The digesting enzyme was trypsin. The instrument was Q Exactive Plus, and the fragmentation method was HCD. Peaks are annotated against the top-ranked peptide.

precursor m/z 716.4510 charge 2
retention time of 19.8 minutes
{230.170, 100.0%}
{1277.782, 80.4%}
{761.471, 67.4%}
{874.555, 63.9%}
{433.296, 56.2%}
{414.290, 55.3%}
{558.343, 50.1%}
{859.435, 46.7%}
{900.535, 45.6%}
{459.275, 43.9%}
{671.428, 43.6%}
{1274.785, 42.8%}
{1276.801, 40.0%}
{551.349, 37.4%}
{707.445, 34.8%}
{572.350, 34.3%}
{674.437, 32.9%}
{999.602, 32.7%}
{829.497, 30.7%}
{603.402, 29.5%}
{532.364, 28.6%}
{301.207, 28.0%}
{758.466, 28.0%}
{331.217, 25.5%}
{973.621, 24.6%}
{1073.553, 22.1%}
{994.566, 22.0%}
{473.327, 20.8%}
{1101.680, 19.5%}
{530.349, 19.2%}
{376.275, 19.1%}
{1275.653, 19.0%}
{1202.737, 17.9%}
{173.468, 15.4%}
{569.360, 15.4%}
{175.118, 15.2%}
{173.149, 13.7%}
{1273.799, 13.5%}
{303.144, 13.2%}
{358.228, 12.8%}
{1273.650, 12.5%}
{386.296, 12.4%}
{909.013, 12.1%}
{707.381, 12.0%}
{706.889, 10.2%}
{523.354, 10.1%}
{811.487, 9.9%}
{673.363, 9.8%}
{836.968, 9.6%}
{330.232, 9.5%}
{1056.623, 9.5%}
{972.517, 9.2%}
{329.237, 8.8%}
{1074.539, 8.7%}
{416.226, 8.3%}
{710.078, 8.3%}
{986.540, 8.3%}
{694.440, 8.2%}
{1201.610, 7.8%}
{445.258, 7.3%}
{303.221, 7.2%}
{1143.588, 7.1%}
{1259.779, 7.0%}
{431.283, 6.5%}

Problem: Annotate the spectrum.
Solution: y1 +K[TMT6plex] 376.28; y2 +G 433.30; y3 +V 532.36; y4 +A 603.40; y5 +A 674.44; y6 +S 761.47; y7 +L 874.56; y8 +V 973.62; y9 +Q 1101.68; y9 2+ 551.35; b1 +[TMT6plex]-T 331.22; b2 +Q 459.28; b3 +V 558.34; b4 +L 671.43; b5 +S 758.47; b6 +A 829.50; b7 +A 900.54; b8 +V 999.60; b9 +G 1056.62; b6-H2O 811.49; a1 303.22; a2 431.28; a3 530.35; precursor-H2O 2+ 707.45; cleaved tag 230.17

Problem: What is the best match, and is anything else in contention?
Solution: [TMT6plex]-TQVLSAAVGK[TMT6plex] (0.99)

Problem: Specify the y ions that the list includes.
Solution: y1, y2, y3, y4, y5, y6, y7, y8 and y9.

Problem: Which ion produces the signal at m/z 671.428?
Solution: m/z 671.428 represents b4, namely the first 4 residues (TQVL), charge 1+.